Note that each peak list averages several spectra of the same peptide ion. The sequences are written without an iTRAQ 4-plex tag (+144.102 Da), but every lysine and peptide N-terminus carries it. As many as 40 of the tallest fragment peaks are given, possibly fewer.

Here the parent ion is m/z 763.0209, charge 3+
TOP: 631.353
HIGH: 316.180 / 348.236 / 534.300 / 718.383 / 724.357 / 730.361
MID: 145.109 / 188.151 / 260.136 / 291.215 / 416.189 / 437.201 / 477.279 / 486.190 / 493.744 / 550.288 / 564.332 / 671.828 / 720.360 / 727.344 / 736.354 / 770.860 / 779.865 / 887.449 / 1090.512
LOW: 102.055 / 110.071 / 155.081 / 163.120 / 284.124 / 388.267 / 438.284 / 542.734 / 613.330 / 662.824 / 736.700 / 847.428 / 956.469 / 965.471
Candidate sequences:
  DSS[Phospho]WRDLLGGEESPGEGK - 0.70
  DS[Phospho]SWRDLLGGEESPGEGK - 0.30
Source protein: Cerebellar degeneration-related protein 2-like (Cdr2l, A2A6T1)
Species: Mus musculus
Fragment annotation under the best match:
291.215	y1
348.236	y2
477.279	y3
534.300	y4
631.353	y5
316.180	y5^2
718.383	y6
847.428	y7
1090.512	y10
887.449	y15^2
260.136	b1
486.190	b6^2
542.734	b7^2
965.471	y17-98^2
416.189	b3-98
437.201	b6-98^2
493.744	b7-98^2
550.288	b8-98^2
671.828	b11-98^2
736.354	b12-98^2
779.865	b13-98^2
730.361	precursor-98^3
155.081	int PG
284.124	int PGE
102.055	imm E
145.109	whole tag

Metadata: Sample from Mus musculus. MS/MS fragmentation: HCD.